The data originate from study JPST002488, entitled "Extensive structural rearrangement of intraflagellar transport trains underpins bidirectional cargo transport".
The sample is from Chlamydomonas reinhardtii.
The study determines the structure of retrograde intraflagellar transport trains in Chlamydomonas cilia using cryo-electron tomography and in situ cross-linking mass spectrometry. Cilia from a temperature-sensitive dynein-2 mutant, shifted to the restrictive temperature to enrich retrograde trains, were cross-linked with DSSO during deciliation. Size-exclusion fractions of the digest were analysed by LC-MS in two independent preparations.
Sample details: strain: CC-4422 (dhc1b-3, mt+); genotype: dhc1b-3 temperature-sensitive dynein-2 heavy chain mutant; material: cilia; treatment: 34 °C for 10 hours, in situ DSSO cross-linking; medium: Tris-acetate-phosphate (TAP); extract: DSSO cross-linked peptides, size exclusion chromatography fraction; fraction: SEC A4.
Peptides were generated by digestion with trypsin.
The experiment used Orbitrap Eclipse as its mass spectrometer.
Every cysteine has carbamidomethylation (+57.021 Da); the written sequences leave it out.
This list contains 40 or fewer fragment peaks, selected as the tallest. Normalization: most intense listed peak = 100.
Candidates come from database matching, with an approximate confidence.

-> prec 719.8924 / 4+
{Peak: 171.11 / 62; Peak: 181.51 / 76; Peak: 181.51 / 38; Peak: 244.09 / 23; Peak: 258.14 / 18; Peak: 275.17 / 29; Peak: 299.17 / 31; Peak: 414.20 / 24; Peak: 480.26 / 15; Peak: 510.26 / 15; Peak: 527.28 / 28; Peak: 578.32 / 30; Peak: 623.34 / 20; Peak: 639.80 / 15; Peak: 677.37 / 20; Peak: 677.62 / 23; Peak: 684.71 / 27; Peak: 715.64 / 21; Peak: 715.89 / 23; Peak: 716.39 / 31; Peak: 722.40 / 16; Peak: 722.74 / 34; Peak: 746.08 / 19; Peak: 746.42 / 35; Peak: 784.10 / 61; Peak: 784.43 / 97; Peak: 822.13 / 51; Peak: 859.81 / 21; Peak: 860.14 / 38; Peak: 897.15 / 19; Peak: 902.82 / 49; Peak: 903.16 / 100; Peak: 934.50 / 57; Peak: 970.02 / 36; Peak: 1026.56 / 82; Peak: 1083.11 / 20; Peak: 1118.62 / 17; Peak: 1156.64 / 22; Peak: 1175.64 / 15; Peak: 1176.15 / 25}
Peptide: AVENINAIIAPALKGMDPVKQAEIDQK (confidence 0.90)
PTMs: none
Calculated mass: 2875.5477 Da
Intensity explained: 82%
Cleavages seen: 12 of 26
Measured neutral mass: 2875.540 Da
Order taken from the database: A1-V2, P11-D17, P18-V19, K20-D25, Q26-K27
Ions assigned: b2 = 171.11; int EN = 244.09; y2-NH3 = 258.14; y2 = 275.17; int INA = 299.17; b4 = 414.20; y8^2+ = 480.26; b5-NH3 = 510.26; b5 = 527.28; y10^2+ = 578.32; y17^3+ = 623.34; y25^4+ = 677.37; y25^4+ 13C = 677.62; y19^3+ = 684.71; precursor-NH3^4+ = 715.64; precursor-NH3^4+ 13C = 715.89; y20^3+ = 722.40; y20^3+ 13C = 722.74; y21^3+ = 746.08; y21^3+ 13C = 746.42; y22^3+ = 784.10; y22^3+ 13C = 784.43; y24^3+ = 859.81; y24^3+ 13C = 860.14; y25^3+ = 902.82; y25^3+ 13C = 903.16; y17^2+ = 934.50; y18^2+ = 970.02; y19^2+ = 1026.56; y20^2+ = 1083.11; y21^2+ = 1118.62; y22^2+ = 1175.64; y22^2+ 13C = 1176.15